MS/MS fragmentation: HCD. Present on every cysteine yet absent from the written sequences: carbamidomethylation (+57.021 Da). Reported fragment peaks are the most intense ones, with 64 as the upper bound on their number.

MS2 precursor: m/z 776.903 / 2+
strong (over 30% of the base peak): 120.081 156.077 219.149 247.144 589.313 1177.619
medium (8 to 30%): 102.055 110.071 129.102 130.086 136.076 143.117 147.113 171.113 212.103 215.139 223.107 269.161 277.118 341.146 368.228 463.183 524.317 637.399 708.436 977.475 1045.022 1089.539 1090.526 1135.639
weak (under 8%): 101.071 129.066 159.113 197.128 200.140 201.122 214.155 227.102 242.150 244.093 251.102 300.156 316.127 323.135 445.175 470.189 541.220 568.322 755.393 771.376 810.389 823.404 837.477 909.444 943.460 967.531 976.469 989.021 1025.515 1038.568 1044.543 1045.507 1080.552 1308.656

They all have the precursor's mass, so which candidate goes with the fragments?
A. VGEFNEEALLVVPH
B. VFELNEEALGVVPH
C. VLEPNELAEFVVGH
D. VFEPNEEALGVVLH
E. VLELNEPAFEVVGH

It is D, VFEPNEEALGVVLH. The number of matched b and y ions is 1 for A, 5 for B, 1 for C, 11 for D and 1 for E.

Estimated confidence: 0.99
Ions assigned: 219.149 a2; 120.081 immonium F; 247.144 b2; 589.313 y11++; 156.077 y1; 1177.619 y11; 524.317 y5; 143.117 internal LG-CO; 110.071 immonium H; 269.161 y2; 212.103 internal PN; 171.113 internal LG; 708.436 y7; 368.228 y3; 341.146 internal EPN; 637.399 y6; 102.055 immonium E; 277.118 internal FE; 1080.552 y10; 837.477 y8; 242.150 internal ALG; 244.093 internal NE; 323.135 internal EPN-H2O; 470.189 internal EPNE; 227.102 internal EP